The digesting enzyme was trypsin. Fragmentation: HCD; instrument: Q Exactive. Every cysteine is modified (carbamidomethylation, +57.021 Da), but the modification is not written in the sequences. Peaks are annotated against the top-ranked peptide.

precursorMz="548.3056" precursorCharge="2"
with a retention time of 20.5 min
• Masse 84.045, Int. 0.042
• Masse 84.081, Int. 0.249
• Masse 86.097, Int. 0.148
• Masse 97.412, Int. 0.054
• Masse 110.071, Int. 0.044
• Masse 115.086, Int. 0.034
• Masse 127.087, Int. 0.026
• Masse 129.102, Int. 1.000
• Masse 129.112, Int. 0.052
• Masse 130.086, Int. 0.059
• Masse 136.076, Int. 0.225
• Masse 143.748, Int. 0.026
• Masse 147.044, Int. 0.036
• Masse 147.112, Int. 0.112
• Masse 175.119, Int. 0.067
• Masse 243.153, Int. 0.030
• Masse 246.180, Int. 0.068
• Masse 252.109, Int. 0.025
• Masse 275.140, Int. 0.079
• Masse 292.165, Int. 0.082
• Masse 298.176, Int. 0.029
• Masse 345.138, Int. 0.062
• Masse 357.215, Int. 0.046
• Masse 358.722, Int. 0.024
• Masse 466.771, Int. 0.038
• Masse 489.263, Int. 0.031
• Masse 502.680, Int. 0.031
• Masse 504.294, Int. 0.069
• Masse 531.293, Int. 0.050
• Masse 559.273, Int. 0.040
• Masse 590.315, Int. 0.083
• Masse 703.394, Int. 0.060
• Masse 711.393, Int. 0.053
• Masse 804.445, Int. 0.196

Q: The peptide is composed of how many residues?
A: 9 residues long.

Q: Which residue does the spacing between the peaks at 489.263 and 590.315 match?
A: The spacing comes out at 101.052. That corresponds to threonine (T), residue mass 101.048.

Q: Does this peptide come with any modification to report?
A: No, there is none to report.

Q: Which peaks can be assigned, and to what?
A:
* 147.112 = y1+
* 246.180 = y2+
* 489.263 = y4+
* 590.315 = y5+
* 703.394 = y6+
* 804.445 = y7+
* 466.771 = y8++
* 292.165 = b2+
* 129.102 = y1-H2O+
* 130.086 = y1-NH3+
* 357.215 = y3-H2O+
* 275.140 = b2-NH3+
* 345.138 = int TNE
* 84.045 = imm(E-H2O)
* 84.081 = imm(K-NH3)
* 86.097 = imm(L/I)
* 136.076 = imm(Y)

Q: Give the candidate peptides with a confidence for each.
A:
1. YKTITNEVK: 99%

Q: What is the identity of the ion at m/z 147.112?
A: The annotation at m/z 147.112 is y1+, which stands for the last residue (K), charge 1+.